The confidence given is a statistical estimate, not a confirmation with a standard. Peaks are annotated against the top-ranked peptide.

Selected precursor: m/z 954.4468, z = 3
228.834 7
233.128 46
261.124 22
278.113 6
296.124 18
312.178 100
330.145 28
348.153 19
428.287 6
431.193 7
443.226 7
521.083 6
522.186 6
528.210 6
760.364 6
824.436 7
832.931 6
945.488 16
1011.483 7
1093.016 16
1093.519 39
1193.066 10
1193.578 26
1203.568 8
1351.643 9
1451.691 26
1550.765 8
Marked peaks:
- 233.128: PY-28 internal
- 261.124: PY internal
- 296.124: b3-18
- 312.178: y2
- 330.145: SPY-18 internal
- 348.153: SPY internal
- 522.186: YDQD internal
- 760.364: y6
- 945.488: y8
- 1011.483: y17^2
- 1093.016: y18^2
- 1093.519: y18^2 M+1
- 1193.066: y20^2
- 1193.578: y20^2 M+1
- 1203.568: y10
- 1451.691: y12
- 1550.765: y13
Match: ESPYSLYDQDLVTFEEGKVAYDHR
Probability: 0.90
Not ruled out: none close
Elemental formula: C128H185N31O44
Calculated mass: 2860.3192 Da
Mass error: -0.2 ppm
Intensity explained: 86%
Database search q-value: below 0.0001
Protein's organism: Caulobacter vibrioides
Order taken from the database: E1-Y4, S5-L6, D8-L11, T13-F14, G17-K18, V19-D22, H23-R24

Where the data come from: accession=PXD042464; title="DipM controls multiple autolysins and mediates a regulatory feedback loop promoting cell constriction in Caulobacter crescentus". The sample under study is from Caulobacter vibrioides. Sample conditions: strain: NA1000 derivative; material: cells; extract: anti-FLAG co-immunoprecipitation after formaldehyde crosslinking. Peptides were produced with trypsin as the protease. Instrument: Q Exactive Plus (fragmentation by HCD).